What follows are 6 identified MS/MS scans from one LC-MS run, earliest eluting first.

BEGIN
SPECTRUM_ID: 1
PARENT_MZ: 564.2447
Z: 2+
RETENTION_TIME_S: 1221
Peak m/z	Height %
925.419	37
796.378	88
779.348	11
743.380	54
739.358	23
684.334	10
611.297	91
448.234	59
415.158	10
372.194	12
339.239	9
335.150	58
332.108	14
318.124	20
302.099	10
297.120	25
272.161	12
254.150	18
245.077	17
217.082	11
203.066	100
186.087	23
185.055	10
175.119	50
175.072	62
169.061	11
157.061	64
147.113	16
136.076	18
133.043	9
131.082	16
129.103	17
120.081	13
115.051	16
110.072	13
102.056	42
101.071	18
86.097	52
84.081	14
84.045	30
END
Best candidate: SDEGQYLC(cam)R (confident, 99%)
Error: +3.1 ppm | Intensity explained: 72% | Measured neutral mass: 1126.475 Da
What each peak is:
  203.066 b2
  611.297 y4
  796.378 y6
  175.072 a2
  448.234 y3
  335.150 y2
  86.097 imm. L/I
  175.119 y1
  102.056 imm. E
  925.419 y7
  84.045 imm. E-H2O
  186.087 internal GQ
  739.358 y5
  318.124 y2-NH3
  101.071 imm. Q
  136.076 imm. Y
  245.077 internal DE
  332.108 b3
  217.082 internal DE-CO
  779.348 y6-NH3
  185.055 b2-H2O
  302.099 internal DEG
  133.043 imm. C(cam)

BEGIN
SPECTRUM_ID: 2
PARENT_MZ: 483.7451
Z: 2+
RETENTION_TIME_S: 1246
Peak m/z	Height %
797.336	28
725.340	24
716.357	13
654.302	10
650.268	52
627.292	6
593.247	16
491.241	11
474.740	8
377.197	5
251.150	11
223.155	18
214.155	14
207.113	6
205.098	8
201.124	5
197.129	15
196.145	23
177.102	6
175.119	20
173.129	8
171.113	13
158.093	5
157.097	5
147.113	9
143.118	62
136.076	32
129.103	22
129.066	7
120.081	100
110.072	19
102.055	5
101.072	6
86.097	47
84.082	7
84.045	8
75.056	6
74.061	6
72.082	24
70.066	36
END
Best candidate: QIAYNAMR (confident, 99%)
Error: +0.4 ppm | Intensity explained: 26% | Measured neutral mass: 965.476 Da
What each peak is:
  86.097 imm. L/I
  136.076 imm. Y
  725.340 y6
  175.119 y1
  214.155 a2
  491.241 y4
  654.302 y5
  474.740 prec-H2O++
  84.045 imm. Q-NH3
  101.072 a1
  158.093 y1-NH3
  377.197 y3

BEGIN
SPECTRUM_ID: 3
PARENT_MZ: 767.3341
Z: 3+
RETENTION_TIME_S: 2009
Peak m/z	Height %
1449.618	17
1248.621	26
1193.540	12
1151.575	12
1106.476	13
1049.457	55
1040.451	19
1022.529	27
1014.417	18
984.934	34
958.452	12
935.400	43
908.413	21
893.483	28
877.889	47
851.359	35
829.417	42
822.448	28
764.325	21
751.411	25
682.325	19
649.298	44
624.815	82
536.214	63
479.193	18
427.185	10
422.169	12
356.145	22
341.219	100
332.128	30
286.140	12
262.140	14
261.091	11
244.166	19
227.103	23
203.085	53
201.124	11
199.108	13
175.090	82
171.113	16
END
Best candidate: AMEVDERPTEQYSDIGGC(cam)DK (confident, 99%)
Error: +3.1 ppm | Intensity explained: 51% | Measured neutral mass: 2298.980 Da
What each peak is:
  175.090 a2
  536.214 y5
  1049.457 y18++
  203.085 b2
  877.889 y15++
  649.298 y6
  935.400 y16++
  851.359 y8
  984.934 y17++
  332.128 b3
  764.325 y7
  1040.451 y18-H2O++
  479.193 y4
  1014.417 y9
  262.140 y2
  199.108 internal PT
  422.169 y3
  261.091 internal ME
Another precursor seems to contribute: GLDPEEAASSVHPPK/2 at m/z 767.38, with b2 171.113, y2 244.166, b3 286.140, y3 341.219, y7 751.411, y8 822.448, y9 893.483, y10 1022.529, y11 1151.575, b12 1193.540, y12 1248.621

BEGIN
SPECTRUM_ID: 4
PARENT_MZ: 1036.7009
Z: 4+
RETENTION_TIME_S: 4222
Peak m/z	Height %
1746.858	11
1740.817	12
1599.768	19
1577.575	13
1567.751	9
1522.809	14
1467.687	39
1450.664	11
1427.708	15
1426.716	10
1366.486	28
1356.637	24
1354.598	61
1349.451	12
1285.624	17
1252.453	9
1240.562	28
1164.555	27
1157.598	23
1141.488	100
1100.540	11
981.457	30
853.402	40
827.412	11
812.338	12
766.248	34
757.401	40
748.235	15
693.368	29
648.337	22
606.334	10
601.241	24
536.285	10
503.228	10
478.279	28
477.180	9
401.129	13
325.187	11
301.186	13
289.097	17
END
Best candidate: SC(cam)GTAC(cam)EPTC(cam)QNPNPQVC(cam)TLQC(cam)ILNVC(cam)QC(cam)SQGFVR (probable, 90%)
Error: +3.1 ppm | Intensity explained: 66% | Measured neutral mass: 4142.774 Da
What each peak is:
  1141.488 y9
  1354.598 y11
  853.402 y7
  1467.687 y12
  766.248 b7
  981.457 y8
  693.368 y6
  1240.562 y10
  478.279 y4
  1366.486 b12
  601.241 internal PTC(cam)QN
  289.097 internal C(cam)Q
  748.235 b7-H2O
  1577.575 b14
  1740.817 y14
  1349.451 b12-NH3
  325.187 internal PQV
  1450.664 y12-NH3
  606.334 y5
  536.285 internal PNPQV
  503.228 internal C(cam)TLQ
  477.180 b5
  1252.453 b11

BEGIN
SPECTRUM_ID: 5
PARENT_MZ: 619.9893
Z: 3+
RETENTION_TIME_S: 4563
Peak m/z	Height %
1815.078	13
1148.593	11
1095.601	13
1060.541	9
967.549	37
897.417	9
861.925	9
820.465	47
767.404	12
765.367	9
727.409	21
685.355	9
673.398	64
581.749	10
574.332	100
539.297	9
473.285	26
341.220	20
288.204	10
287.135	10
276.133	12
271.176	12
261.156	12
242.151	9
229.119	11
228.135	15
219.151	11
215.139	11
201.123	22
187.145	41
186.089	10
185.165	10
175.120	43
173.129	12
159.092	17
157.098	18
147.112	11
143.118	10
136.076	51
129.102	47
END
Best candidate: GVIDSSGFQFFVTGQLR (confident, 99%)
Error: +2.1 ppm | Intensity explained: 62% | Measured neutral mass: 1856.946 Da
What each peak is:
  574.332 y5
  673.398 y6
  820.465 y7
  129.102 a2
  175.120 y1
  967.549 y8
  473.285 y4
  201.123 internal VT
  157.098 b2
  1095.601 y9
  173.129 internal VT-CO
  271.176 y2-NH3
  276.133 internal FQ
  229.119 internal ID
  186.089 internal GQ
  288.204 y2
  287.135 internal TGQ
  539.297 y9-H2O++
  242.151 internal QL
  685.355 y12-NH3++

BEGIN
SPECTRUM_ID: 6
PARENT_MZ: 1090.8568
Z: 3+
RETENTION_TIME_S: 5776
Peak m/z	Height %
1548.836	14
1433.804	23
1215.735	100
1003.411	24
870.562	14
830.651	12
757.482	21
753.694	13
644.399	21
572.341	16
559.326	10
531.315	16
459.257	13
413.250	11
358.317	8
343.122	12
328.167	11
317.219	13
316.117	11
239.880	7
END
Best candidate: IDVDEC(cam)DGVGEEYEINSMPTFLLIVDGIK (probable, 90%)
Error: +3.9 ppm | Intensity explained: 67% | Measured neutral mass: 3269.549 Da
What each peak is:
  1215.735 y11
  1003.411 b9
  1433.804 y13
  644.399 y6
  757.482 y7
  572.341 internal PTFLL
  531.315 y5
  870.562 y8
  317.219 y3

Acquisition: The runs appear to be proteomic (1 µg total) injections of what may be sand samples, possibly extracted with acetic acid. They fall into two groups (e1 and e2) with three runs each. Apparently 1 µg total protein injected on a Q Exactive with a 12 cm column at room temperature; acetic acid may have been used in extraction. The sample was digested using trypsin. Which fragmentation method? HCD.